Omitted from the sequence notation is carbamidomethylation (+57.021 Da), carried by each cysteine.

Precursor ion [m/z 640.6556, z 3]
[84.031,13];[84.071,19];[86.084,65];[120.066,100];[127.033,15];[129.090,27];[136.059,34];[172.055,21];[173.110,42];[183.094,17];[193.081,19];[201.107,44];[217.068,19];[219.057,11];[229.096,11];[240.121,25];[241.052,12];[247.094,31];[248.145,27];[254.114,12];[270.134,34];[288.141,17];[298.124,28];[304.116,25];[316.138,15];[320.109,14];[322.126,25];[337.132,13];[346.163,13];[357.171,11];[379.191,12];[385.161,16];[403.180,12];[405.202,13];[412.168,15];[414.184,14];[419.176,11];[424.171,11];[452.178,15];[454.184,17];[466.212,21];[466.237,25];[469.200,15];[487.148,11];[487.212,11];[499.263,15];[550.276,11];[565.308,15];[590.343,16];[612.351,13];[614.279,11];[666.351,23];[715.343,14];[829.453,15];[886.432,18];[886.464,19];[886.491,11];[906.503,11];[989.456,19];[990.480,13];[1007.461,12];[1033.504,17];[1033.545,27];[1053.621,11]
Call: GNIDSISSLFGYTVSMTK (confidence 90%)
Modified residues: none
Formula: C84H134N20O29S
Precursor error: +5.4 ppm
Explained intensity: 10%
Protein: Stage 0 sporulation protein A (spo0A, P06534)
Measured neutral mass: 1918.945 Da
Order taken from the database: G1-S5, I6-L9, G11-Y12, S15-K18
Peak annotations:
[84.031,13] unknown;[84.071,19] unknown;[86.084,65] unknown;[120.066,100] unknown;[127.033,15] unknown;[129.090,27] unknown;[136.059,34] unknown;[172.055,21] unknown;[173.110,42] unknown;[183.094,17] unknown;[193.081,19] unknown;[201.107,44] unknown;[217.068,19] unknown;[219.057,11] unknown;[229.096,11] unknown;[240.121,25] unknown;[241.052,12] unknown;[247.094,31] unknown;[248.145,27] unknown;[254.114,12] unknown;[270.134,34] unknown;[288.141,17] unknown;[298.124,28] unknown;[304.116,25] unknown;[316.138,15] unknown;[320.109,14] unknown;[322.126,25] unknown;[337.132,13] unknown;[346.163,13] unknown;[357.171,11] unknown;[379.191,12] unknown;[385.161,16] unknown;[403.180,12] unknown;[405.202,13] unknown;[412.168,15] unknown;[414.184,14] unknown;[419.176,11] unknown;[424.171,11] unknown;[452.178,15] unknown;[454.184,17] unknown;[466.212,21] unknown;[466.237,25] y4;[469.200,15] b5-H2O;[487.148,11] unknown;[487.212,11] b5;[499.263,15] unknown;[550.276,11] unknown;[565.308,15] y5;[590.343,16] unknown;[612.351,13] unknown;[614.279,11] unknown;[666.351,23] y6;[715.343,14] unknown;[829.453,15] unknown;[886.432,18] y8;[886.464,19] unknown;[886.491,11] unknown;[906.503,11] unknown;[989.456,19] unknown;[990.480,13] unknown;[1007.461,12] unknown;[1033.504,17] y9;[1033.545,27] unknown;[1053.621,11] unknown

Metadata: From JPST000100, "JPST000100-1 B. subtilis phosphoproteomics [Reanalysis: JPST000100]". The origin of the sample is Bacillus subtilis. Enzyme: trypsin. For these measurements the instrument was TripleTOF 5600.